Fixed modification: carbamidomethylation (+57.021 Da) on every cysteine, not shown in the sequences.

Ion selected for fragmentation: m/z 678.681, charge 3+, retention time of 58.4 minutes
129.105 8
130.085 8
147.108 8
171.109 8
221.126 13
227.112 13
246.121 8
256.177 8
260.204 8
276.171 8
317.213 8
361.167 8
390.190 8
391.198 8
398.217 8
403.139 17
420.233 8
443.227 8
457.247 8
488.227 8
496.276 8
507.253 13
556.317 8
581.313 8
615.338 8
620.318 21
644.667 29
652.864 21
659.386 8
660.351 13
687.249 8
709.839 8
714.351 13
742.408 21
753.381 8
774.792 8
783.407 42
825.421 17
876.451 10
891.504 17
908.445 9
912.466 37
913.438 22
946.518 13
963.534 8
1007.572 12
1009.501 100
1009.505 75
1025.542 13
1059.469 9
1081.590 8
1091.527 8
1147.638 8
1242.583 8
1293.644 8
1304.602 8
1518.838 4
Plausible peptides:
1. ILIDTGEPSVPEYISCLK: high
PTMs: only the fixed ones; Elemental formula: C91H148N20O30S; Monoisotopic mass: 2033.0391 Da; Intensity explained: 39%; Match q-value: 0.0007; Neutral mass: 2033.021 Da; Residues whose order the peaks leave open: I1-T5, G6-E7, P8-V10, Y13-I14
Annotation: {"147.108": "y1", "260.204": "y2", "420.233": "y3", "507.253": "y4", "783.407": "y6", "912.466": "y7", "1009.501": "y8", "556.317": "b5", "742.408": "b7", "1025.542": "b10", "129.105": "y1-18", "130.085": "y1-17", "1091.527": "y9-17", "908.445": "b9-18", "1007.572": "b10-18", "403.139": "DTGE internal"}

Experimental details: Protease used: trypsin.